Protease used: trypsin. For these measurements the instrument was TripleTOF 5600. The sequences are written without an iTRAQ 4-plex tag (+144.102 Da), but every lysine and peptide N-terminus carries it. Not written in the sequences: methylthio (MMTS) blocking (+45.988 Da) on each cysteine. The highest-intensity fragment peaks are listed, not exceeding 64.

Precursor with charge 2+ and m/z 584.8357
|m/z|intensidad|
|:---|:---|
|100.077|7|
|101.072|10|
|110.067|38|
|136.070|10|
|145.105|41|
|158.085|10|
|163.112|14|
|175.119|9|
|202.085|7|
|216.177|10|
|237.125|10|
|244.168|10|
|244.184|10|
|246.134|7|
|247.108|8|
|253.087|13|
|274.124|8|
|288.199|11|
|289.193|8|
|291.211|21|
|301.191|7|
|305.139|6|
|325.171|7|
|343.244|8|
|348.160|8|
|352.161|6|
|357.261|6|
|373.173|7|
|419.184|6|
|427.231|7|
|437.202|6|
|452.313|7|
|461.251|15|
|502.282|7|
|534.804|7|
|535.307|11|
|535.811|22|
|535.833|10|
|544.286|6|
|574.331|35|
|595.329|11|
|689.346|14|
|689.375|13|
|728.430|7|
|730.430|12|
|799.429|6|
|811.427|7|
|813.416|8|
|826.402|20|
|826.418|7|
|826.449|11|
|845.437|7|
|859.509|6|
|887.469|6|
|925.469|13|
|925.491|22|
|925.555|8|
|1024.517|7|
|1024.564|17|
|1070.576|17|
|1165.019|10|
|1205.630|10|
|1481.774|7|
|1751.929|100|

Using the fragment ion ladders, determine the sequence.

Precursor m/z 584.8357, charge 2+, neutral mass 1167.657 Da.

We read the y series from the C-terminus, starting from water plus a proton (19.018):
y1 175.119: +156.101 = R
y 461.251: +286.132 = an open gap
y 574.331: +113.080 = L/I
y 689.346: +115.015 = D
y 826.418: +137.072 = H
y 925.491: +99.073 = V
Subtracting the last y ion from MH+: 243.17 = V with the terminal +144.10

b series, N-terminal residue first, counted from a proton (1.007):
b2 343.244: +342.237 = perhaps V + V, after taking off the terminal +144.10
b4 595.329: +252.085 = a gap that may be D + H (this step gives no order)

Combined: VVHDL{286.132}R. These steps give only the mass of each gap. Read L as L or I.

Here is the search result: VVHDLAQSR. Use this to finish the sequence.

- AQS: calculated 286.128, observed 286.132
Its calculated mass is 1167.648 Da, and the precursor gives 1167.657.

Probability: 0.99
Peaks accounted for: 175.119: y1; 461.251: y4; 574.331: y5; 689.346: y6; 826.418: y7; 925.491: y8; 343.244: b2; 595.329: b4; 452.313: a3; 101.072: immonium Q